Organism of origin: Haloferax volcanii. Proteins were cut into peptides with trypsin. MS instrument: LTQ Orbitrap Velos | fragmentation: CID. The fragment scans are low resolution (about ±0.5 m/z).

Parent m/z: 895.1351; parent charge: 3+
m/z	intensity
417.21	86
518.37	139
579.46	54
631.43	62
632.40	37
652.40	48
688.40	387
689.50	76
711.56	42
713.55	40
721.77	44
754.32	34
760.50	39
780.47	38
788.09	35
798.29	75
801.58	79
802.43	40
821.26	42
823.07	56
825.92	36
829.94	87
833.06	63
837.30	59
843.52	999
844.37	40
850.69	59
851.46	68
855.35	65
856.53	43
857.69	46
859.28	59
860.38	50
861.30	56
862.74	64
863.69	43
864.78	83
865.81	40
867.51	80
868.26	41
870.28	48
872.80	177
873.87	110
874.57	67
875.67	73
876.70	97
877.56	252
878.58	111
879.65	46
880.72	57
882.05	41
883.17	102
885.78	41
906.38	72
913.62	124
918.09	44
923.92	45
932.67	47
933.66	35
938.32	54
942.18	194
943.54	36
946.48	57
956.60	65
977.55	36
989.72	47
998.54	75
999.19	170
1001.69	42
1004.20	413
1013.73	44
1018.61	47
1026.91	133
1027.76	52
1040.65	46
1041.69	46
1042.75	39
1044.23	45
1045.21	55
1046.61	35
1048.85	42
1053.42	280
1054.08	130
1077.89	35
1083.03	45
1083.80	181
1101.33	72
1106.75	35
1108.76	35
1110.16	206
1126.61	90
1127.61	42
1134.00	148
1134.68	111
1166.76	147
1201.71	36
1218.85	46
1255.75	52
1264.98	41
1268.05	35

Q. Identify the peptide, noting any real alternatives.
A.
  QVIDAALSSAGLDAEQLEAIGITNQR, probability 99%

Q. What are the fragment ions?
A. y3 417.21 | y4 518.37 | y5 631.43 | y6 688.40 | y6+i 689.50 | b8-H2O 780.47 | y7 801.58 | y7+i 802.43 | y16²⁺ 864.78 | b9-H2O 867.51 | b19²⁺ 942.18 | y18²⁺ 943.54 | b10 956.60 | b21²⁺ 1026.91 | b22²⁺ 1083.80 | b12 1126.61 | b12+i 1127.61 | b23²⁺ 1134.00

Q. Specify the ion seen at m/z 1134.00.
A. The annotation at m/z 1134.00 is b23²⁺, which stands for the first 23 residues (QVIDAALSSAGLDAEQLEAIGIT), charge 2+.

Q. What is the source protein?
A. Glycerol kinase (glpK, D4GYI5), residues 59 to 84.